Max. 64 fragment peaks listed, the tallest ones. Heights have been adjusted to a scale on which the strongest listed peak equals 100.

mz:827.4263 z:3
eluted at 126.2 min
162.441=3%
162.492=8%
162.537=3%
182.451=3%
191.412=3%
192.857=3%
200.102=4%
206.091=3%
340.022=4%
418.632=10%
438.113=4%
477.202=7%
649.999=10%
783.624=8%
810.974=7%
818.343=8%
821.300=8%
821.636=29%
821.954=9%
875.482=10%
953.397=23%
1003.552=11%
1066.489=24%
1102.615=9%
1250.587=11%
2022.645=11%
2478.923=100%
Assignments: 875.482 = y8, 1003.552 = y9, 1102.615 = y10, 821.954 = y15^2, 953.397 = b8, 477.202 = b8^2, 1066.489 = b9, 1250.587 = b11
Proposed sequence: NHQEEISDLLAQVQASQITVEK
How sure: strong
Next best: none
Modified residues: none | Chemical formula: C105H174N30O39 | Calculated mass: 2479.2554 Da | Mass error: +0.7 ppm | Intensity explained: 31% | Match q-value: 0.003 | Measured neutral mass: 2479.257 Da | Specificity: one end was not made by the enzyme | Order taken from the database: N1-S7, L10-A11, A15-K22

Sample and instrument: This one is from Carassius carassius. Sample conditions: material: brain; extract: phosphopeptides (TiO2 enrichment). Protein digestion was performed with trypsin. MS/MS acquired on Q Exactive.